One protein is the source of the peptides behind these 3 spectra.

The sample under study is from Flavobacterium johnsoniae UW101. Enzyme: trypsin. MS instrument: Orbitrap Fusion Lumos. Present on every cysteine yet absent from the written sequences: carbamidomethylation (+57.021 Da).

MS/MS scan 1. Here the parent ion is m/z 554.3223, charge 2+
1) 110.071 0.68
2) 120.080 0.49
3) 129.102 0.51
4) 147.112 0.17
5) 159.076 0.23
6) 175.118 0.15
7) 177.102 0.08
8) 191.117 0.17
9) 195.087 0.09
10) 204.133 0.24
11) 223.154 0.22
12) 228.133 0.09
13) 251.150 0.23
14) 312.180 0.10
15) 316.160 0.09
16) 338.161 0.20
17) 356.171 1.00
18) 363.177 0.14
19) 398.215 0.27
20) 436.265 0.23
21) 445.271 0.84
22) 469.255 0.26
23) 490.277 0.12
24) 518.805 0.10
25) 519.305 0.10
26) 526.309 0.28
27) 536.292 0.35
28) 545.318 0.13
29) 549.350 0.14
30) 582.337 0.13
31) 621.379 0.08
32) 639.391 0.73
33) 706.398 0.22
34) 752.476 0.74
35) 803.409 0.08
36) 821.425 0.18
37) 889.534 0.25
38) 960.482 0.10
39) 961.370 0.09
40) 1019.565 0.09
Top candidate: AFHILKGHGK [99%]
Peak labels:
1) 110.071 0.68 <immonium H>
2) 120.080 0.49 <immonium F>
3) 129.102 0.51 <y1-H2O>
4) 147.112 0.17 <y1>
5) 159.076 0.23 <?>
6) 175.118 0.15 <?>
7) 177.102 0.08 <?>
8) 191.117 0.17 <a2>
9) 195.087 0.09 <internal GH>
10) 204.133 0.24 <y2>
11) 223.154 0.22 <internal HI-CO>
12) 228.133 0.09 <?>
13) 251.150 0.23 <internal HI>
14) 312.180 0.10 <?>
15) 316.160 0.09 <?>
16) 338.161 0.20 <b3-H2O>
17) 356.171 1.00 <b3>
18) 363.177 0.14 <?>
19) 398.215 0.27 <y4>
20) 436.265 0.23 <internal LKGH>
21) 445.271 0.84 <y8 2+>
22) 469.255 0.26 <b4>
23) 490.277 0.12 <?>
24) 518.805 0.10 <y9 2+>
25) 519.305 0.10 <y9 2+ isotope>
26) 526.309 0.28 <y5>
27) 536.292 0.35 <?>
28) 545.318 0.13 <parent-H2O 2+>
29) 549.350 0.14 <?>
30) 582.337 0.13 <b5>
31) 621.379 0.08 <?>
32) 639.391 0.73 <y6>
33) 706.398 0.22 <?>
34) 752.476 0.74 <y7>
35) 803.409 0.08 <?>
36) 821.425 0.18 <?>
37) 889.534 0.25 <y8>
38) 960.482 0.10 <?>
39) 961.370 0.09 <?>
40) 1019.565 0.09 <?>

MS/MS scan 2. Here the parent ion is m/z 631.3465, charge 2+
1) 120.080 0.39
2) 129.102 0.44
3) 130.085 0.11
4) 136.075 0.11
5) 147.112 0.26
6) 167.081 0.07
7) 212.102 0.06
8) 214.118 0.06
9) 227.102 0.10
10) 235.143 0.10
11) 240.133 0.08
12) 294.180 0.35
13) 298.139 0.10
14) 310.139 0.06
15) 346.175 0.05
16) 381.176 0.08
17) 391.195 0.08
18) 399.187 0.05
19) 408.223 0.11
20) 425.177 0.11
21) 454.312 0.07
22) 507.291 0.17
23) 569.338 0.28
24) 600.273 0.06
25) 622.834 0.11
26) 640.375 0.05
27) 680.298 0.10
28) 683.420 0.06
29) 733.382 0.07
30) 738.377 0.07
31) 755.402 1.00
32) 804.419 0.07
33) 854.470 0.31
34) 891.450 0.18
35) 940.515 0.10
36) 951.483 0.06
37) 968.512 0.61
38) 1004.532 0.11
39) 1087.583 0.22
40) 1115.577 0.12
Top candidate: RALLDADVNFK [99%]
Peak labels:
1) 120.080 0.39 <immonium F>
2) 129.102 0.44 <y1-H2O>
3) 130.085 0.11 <y1-NH3>
4) 136.075 0.11 <?>
5) 147.112 0.26 <y1>
6) 167.081 0.07 <?>
7) 212.102 0.06 <?>
8) 214.118 0.06 <internal VN>
9) 227.102 0.10 <?>
10) 235.143 0.10 <?>
11) 240.133 0.08 <?>
12) 294.180 0.35 <y2>
13) 298.139 0.10 <?>
14) 310.139 0.06 <?>
15) 346.175 0.05 <?>
16) 381.176 0.08 <?>
17) 391.195 0.08 <y3-NH3>
18) 399.187 0.05 <?>
19) 408.223 0.11 <y3>
20) 425.177 0.11 <?>
21) 454.312 0.07 <b4>
22) 507.291 0.17 <y4>
23) 569.338 0.28 <b5>
24) 600.273 0.06 <?>
25) 622.834 0.11 <parent-NH3 2+>
26) 640.375 0.05 <b6>
27) 680.298 0.10 <?>
28) 683.420 0.06 <?>
29) 733.382 0.07 <?>
30) 738.377 0.07 <b7-NH3>
31) 755.402 1.00 <b7>
32) 804.419 0.07 <?>
33) 854.470 0.31 <b8>
34) 891.450 0.18 <?>
35) 940.515 0.10 <a9>
36) 951.483 0.06 <b9-NH3>
37) 968.512 0.61 <b9>
38) 1004.532 0.11 <?>
39) 1087.583 0.22 <y10-H2O>
40) 1115.577 0.12 <b10>
Apparently also in the isolation window: EKLDTSLVISAEETAKR (3+), giving 733.38 (y6), 804.42 (y7), 891.45 (y8), 1004.53 (y9)

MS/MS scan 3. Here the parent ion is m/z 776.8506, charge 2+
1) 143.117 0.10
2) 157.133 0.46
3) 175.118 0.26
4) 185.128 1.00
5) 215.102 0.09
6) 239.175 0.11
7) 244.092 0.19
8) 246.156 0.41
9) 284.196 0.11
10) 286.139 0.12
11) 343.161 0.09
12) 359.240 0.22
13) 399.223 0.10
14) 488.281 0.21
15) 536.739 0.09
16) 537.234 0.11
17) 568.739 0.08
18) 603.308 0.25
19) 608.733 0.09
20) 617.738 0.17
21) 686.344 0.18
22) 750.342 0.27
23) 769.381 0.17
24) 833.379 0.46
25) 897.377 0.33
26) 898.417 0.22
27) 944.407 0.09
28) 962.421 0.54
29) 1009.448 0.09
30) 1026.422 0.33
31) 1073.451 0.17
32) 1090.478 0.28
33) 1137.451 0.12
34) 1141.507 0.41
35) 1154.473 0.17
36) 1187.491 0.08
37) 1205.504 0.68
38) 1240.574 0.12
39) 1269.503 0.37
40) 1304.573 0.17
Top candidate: LAVDQEM[+15.9949]M[+15.9949]DEIAR [99%]
Peak labels:
1) 143.117 0.10 <?>
2) 157.133 0.46 <a2>
3) 175.118 0.26 <y1>
4) 185.128 1.00 <b2>
5) 215.102 0.09 <internal VD>
6) 239.175 0.11 <?>
7) 244.092 0.19 <internal DQ>
8) 246.156 0.41 <y2>
9) 284.196 0.11 <b3>
10) 286.139 0.12 <internal AVD>
11) 343.161 0.09 <internal VDQ>
12) 359.240 0.22 <y3>
13) 399.223 0.10 <b4>
14) 488.281 0.21 <y4>
15) 536.739 0.09 <?>
16) 537.234 0.11 <?>
17) 568.739 0.08 <y9-H2O 2+>
18) 603.308 0.25 <y5>
19) 608.733 0.09 <?>
20) 617.738 0.17 <?>
21) 686.344 0.18 <y6-CH4SO>
22) 750.342 0.27 <y6>
23) 769.381 0.17 <?>
24) 833.379 0.46 <y7-CH4SO>
25) 897.377 0.33 <y7>
26) 898.417 0.22 <?>
27) 944.407 0.09 <?>
28) 962.421 0.54 <y8-CH4SO>
29) 1009.448 0.09 <?>
30) 1026.422 0.33 <y8>
31) 1073.451 0.17 <?>
32) 1090.478 0.28 <y9-CH4SO>
33) 1137.451 0.12 <y9-NH3>
34) 1141.507 0.41 <?>
35) 1154.473 0.17 <y9>
36) 1187.491 0.08 <?>
37) 1205.504 0.68 <y10-CH4SO>
38) 1240.574 0.12 <?>
39) 1269.503 0.37 <y10>
40) 1304.573 0.17 <y11-CH4SO>

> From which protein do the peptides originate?
Signal recognition particle protein (ffh, A5FNE4).

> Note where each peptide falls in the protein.
AFHILKGHGK (12-21), RALLDADVNFK (36-46), LAVDQEMMDEIAR (194-206).

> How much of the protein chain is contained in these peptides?
Coverage by residue: 34 of 450 (8%).